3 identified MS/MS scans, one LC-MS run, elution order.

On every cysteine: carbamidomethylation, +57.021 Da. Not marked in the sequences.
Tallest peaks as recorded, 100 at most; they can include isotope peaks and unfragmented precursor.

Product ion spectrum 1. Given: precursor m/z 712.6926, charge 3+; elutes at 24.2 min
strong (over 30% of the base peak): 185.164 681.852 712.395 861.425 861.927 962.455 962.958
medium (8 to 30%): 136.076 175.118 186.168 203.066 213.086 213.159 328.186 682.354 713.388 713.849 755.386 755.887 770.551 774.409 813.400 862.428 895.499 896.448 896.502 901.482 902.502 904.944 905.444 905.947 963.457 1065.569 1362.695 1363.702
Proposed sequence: VIDSPDFPEAYKAEATAGVR
Confidence: 0.90
Fragment matches: a2 185.164, y18++ 13C 962.958, y16++ 861.425, y16++ 13C 861.927, y18++ 962.455, y13++ 681.852, y13++ 13C 682.354, internal PD 213.086, y18++ 13C2 963.457, y17++ 13C 905.444, y14++ 13C 755.887, y13 1362.695, y14++ 755.386, y13 13C 1363.702, y9 902.502, b2 213.159, y16++ 13C2 862.428, y1 175.118, y8 774.409, b3 328.186, a2 13C 186.168, y17++ 904.944, imm Y 136.076, internal DS 203.066, y10 1065.569, y17++ 13C2 905.947

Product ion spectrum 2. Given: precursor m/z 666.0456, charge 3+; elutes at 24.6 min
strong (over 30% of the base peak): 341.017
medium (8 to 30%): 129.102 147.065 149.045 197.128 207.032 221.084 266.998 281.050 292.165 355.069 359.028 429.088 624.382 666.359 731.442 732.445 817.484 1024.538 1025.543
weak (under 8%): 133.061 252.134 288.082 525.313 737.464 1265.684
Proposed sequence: RPLSAVIGDDLQPVYKPK
Confidence: 0.90
Fragment matches: y6 731.442, b6 624.382, b10 1024.538, y1-H2O 129.102, y6 13C 732.445, b10 13C 1025.543, b7 737.464, b5 525.313, internal GDD 288.082, b12 1265.684

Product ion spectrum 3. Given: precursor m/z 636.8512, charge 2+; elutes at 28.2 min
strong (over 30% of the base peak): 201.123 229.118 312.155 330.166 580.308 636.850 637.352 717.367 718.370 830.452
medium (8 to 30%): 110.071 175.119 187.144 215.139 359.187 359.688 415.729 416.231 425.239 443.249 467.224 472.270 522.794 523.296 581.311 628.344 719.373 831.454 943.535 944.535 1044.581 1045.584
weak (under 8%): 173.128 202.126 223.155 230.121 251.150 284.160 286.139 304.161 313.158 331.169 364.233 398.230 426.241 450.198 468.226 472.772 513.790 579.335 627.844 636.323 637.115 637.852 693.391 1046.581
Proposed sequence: DLTLLHIYER
Confidence: 0.99
Fragment matches: y5 717.367, a2 201.123, y6 830.452, b3-H2O 312.155, precursor++ 13C 637.352, b3 330.166, precursor++ 636.850, b2 229.118, y4 580.308, y5 13C 718.370, b4-H2O 425.239, y3 467.224, y7 943.535, y8 1044.581, y5++ 359.187, y6 13C 831.454, y1 175.119, y8++ 13C 523.296, y8 13C 1045.584, y8++ 522.794, b4 443.249, y6++ 415.729, internal LT-CO 187.144, y7++ 472.270, y7 13C 944.535, y5++ 13C 359.688, internal LT 215.139, y6++ 13C 416.231, y5 13C2 719.373, imm H 110.071, y4 13C 581.311, precursor-H2O++ 13C 628.344, y7++ 13C 472.772, internal LH 251.150, b3 13C 331.169, precursor-H2O++ 627.844, y8-H2O++ 513.790, internal LLH 364.233, b3-H2O 13C 313.158, b4-H2O 13C 426.241, b2 13C 230.121, y9++ 579.335, a2 13C 202.126, y2 304.161, y8 13C2 1046.581, y3 13C 468.226, precursor++ 13C2 637.852, internal LH-CO 223.155, y3-NH3 450.198, b6 693.391

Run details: Recorded for this sample: material: biological traces on historical clothing; extract: SDS-PAGE single band, trypsin digest. For digestion, trypsin was used. What were the spectra measured on? Orbitrap Astral.